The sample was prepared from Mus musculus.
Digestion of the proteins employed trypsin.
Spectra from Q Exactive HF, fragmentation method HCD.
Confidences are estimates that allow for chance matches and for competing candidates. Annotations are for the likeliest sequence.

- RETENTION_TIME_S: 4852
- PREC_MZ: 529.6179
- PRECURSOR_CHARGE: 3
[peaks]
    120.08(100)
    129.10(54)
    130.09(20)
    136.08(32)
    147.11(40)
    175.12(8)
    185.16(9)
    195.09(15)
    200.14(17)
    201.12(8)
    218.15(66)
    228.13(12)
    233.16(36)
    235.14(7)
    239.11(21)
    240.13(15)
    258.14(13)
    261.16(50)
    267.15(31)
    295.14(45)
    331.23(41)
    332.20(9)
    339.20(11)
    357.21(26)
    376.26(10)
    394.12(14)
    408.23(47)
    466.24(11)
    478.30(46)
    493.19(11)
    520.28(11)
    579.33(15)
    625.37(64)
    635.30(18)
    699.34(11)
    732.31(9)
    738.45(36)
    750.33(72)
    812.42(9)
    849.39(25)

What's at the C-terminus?
That is lysine (K).

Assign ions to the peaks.
147.11 y(1) +K; 218.15 y(2) +A; 331.23 y(3) +L; 478.30 y(4) +F; 625.37 y(5) +F; 738.45 y(6) +L; 258.14 b(2) +KE; 357.21 b(3) +V; 520.28 b(4) +Y; 635.30 b(5) +D; 750.33 b(6) +D; 849.39 b(7) +V; 129.10 y(1)-H2O; 130.09 y(1)-NH3; 200.14 y(2)-H2O; 201.12 y(2)-NH3; 240.13 b(2)-H2O; 339.20 b(3)-H2O; 732.31 b(6)-H2O; 233.16 LF-CO internal; 261.16 LF internal; 267.15 FF-CO internal; 295.14 FF internal; 332.20 FLA internal; 394.12 YDD internal; 408.23 LFF internal; 493.19 VYDD internal; 120.08 F immonium; 136.08 Y immonium

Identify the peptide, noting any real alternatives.
1) KEVYDDVLFFLAK [firm]

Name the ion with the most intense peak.
For m/z 120.08, the assignment is F immonium: the immonium ion of phenylalanine.

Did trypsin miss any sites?
1 in total, after K1.